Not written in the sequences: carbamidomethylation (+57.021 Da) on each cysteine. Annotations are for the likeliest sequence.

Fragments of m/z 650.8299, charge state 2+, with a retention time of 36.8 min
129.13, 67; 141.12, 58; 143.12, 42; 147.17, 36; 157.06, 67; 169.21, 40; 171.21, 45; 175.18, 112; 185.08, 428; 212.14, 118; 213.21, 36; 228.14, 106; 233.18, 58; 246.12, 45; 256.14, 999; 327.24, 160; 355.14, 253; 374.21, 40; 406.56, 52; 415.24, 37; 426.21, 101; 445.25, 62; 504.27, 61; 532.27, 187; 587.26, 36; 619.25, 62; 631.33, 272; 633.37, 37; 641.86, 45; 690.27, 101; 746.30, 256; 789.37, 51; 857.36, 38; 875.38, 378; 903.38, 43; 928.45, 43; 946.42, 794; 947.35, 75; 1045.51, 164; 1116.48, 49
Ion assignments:
  175.18 y1
  246.12 y2
  374.21 y3
  445.25 y4
  532.27 y5
  631.33 y6
  746.30 y7
  875.38 y8
  946.42 y9
  1045.51 y10
  1116.48 y11
  587.26 y12(2+)
  185.08 b2
  256.14 b3
  355.14 b4
  426.21 b5
  857.36 y8-H2O
  928.45 y9-H2O
  327.24 a4
  228.14 a3 or y2-H2O
  641.86 parent-H2O(2+)
  947.35 y9 13C
Leading candidate: [+26.0157]-TGAVAEDVSAQAR
How sure: probable
Modifications: an acetaldehyde adduct on the N-terminus
Monoisotopic mass: 1299.6419 Da
Precursor error: +2.6 ppm
Share of listed intensity explained: 82%
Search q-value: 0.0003
Neutral mass: 1299.645 Da
Order not shown by the fragments: none

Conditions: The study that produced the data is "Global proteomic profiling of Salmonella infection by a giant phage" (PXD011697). The material is from Salmonella phage SPN3US. Protein cleavage by trypsin. Which instrument? Orbitrap Fusion Lumos. MS2 resolution: low (0.5 m/z tolerance).